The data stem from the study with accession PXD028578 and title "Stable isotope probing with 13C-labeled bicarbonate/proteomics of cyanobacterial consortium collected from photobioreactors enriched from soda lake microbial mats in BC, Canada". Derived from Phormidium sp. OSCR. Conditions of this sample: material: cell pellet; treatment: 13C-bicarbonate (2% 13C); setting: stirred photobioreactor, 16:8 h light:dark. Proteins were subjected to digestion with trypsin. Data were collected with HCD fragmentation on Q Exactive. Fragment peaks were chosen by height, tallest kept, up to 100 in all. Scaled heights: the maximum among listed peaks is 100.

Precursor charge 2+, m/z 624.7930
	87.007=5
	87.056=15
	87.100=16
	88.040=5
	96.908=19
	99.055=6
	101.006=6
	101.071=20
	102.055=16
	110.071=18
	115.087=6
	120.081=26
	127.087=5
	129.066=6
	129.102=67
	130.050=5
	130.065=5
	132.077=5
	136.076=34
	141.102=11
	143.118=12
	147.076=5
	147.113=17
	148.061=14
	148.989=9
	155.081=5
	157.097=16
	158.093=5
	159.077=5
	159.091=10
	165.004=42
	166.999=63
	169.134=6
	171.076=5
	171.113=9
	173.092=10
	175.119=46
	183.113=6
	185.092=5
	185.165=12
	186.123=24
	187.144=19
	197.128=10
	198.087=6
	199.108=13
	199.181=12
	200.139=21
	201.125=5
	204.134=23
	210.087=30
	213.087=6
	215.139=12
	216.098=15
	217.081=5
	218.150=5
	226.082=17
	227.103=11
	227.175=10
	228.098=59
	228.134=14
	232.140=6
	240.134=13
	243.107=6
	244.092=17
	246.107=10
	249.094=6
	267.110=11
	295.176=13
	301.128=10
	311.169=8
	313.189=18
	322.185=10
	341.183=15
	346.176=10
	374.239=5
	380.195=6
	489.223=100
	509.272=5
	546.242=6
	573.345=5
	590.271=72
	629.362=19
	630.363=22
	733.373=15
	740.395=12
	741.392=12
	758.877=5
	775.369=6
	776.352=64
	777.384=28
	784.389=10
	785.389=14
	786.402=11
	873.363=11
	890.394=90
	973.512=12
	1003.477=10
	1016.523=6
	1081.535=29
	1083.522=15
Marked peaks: 87.06 immonium N; 158.09 y1-17; 159.09 immonium W; 175.12 y1; 228.10 b3-18; 232.14 y2; 246.11 b3; 341.18 b4-18; 489.22 y4; 590.27 y5; 776.35 y6; 873.36 y7-17; 890.39 y7; 1003.48 y8
Peptide: GSTINWTPC[+57.0215]GR [very strong]
Mods: carbamidomethylation on C9 | Chemical formula: C52H81N17O17S | Intensity explained: 31% | Cleavages seen: 7 of 10 | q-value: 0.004 | Termini: one end was not made by the enzyme | Residues whose order the peaks leave open: G1-T3, P8-C9